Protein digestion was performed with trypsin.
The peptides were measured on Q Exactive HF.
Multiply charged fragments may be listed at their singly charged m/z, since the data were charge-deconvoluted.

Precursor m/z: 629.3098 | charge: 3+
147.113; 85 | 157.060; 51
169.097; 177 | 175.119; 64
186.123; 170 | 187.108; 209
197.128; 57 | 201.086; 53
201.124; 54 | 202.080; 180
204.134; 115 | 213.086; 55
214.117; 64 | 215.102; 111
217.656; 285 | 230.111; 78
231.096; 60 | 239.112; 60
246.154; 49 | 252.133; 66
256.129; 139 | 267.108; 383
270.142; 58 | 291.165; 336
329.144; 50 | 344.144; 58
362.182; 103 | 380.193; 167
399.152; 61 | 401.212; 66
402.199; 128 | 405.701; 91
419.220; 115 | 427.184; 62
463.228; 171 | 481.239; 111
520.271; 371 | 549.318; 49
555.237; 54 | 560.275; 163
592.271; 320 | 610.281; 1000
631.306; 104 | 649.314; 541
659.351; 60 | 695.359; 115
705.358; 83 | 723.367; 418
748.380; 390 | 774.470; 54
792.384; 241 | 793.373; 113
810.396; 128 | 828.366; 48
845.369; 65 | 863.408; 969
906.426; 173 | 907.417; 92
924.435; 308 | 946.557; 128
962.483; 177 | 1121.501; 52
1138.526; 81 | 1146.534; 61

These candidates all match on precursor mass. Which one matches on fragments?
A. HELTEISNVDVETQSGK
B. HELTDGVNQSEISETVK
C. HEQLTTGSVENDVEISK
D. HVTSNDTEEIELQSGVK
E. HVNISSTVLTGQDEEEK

HELTEISNVDVETQSGK, choice A. Counting the matched b and y ions gives 19 for A, 5 for B, 4 for C, 1 for D and 1 for E.

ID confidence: very strong
Annotation:
610.281,b5+
863.408,y8+
649.314,y6+
723.367,b6+
748.380,y7+
267.108,b2+
520.271,y5+
291.165,y3+
592.271,b5-H2O+
924.435,b8+
792.384,b7-H2O+
187.108,y2-NH3+
202.080,int(SN)
962.483,y9+
906.426,b8-H2O+
463.228,b4-H2O+
186.123,y2-H2O+
380.193,b3+
810.396,b7+
402.199,y4-NH3+
204.134,y2+
419.220,y4+
215.102,int(VD)
481.239,b4+
631.306,y6-H2O+
362.182,b6++
907.417,b8-NH3+
405.701,b7++
147.113,y1+
705.358,b6-H2O+
1138.526,b10+
230.111,int(TQ)
401.212,y4-H2O+
214.117,int(NV)
1146.534,y11-NH3+
231.096,int(TE)
239.112,a2+
344.144,int(DVE)
213.086,int(TE-H2O)
201.124,int(IS)
1121.501,b10-NH3+
329.144,int(NVD)